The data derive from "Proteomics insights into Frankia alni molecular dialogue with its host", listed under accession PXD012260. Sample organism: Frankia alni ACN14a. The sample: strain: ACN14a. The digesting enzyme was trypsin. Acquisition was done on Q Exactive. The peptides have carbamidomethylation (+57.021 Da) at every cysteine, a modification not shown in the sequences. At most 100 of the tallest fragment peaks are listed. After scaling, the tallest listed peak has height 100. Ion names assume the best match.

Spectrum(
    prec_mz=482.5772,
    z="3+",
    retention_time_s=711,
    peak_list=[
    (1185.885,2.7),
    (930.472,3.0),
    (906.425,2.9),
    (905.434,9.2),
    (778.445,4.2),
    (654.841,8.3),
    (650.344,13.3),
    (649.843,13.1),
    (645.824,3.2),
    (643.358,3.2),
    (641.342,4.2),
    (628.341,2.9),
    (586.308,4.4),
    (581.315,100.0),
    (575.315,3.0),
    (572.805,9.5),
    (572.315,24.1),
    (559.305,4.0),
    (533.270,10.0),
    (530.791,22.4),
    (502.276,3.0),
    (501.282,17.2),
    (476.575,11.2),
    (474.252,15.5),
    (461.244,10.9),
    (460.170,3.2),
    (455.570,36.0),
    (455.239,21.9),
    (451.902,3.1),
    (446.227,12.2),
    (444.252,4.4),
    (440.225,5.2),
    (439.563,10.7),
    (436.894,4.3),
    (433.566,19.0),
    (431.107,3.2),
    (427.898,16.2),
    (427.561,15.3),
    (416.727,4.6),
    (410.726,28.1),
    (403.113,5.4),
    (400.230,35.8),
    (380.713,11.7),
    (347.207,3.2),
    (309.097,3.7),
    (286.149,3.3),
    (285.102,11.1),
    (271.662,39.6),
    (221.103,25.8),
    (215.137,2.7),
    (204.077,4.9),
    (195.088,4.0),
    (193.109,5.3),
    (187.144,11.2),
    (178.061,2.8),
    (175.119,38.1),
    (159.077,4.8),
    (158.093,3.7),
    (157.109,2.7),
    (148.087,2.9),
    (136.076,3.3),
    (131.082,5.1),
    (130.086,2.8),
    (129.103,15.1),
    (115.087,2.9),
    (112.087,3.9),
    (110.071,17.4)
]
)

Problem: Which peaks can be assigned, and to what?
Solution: 581.315 -> y10 2+; 175.119 -> y1; 221.103 -> b2-CH4SO; 572.315 -> y10-H2O 2+; 530.791 -> y9 2+; 433.566 -> y11 3+; 110.071 -> imm(H); 474.252 -> y8 2+; 650.344 -> y11 2+ 13C; 649.843 -> y11 2+; 476.575 -> p-H2O 3+; 285.102 -> b2; 461.244 -> p-CH4SO 3+; 572.805 -> y10-NH3 2+; 112.087 -> imm(R-NH3); 158.093 -> y1-NH3; 930.472 -> y8-NH3; 575.315 -> y5; 157.109 -> y1-H2O

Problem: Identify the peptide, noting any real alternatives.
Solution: M[+15.9949]HTLTRDEAVTR, firm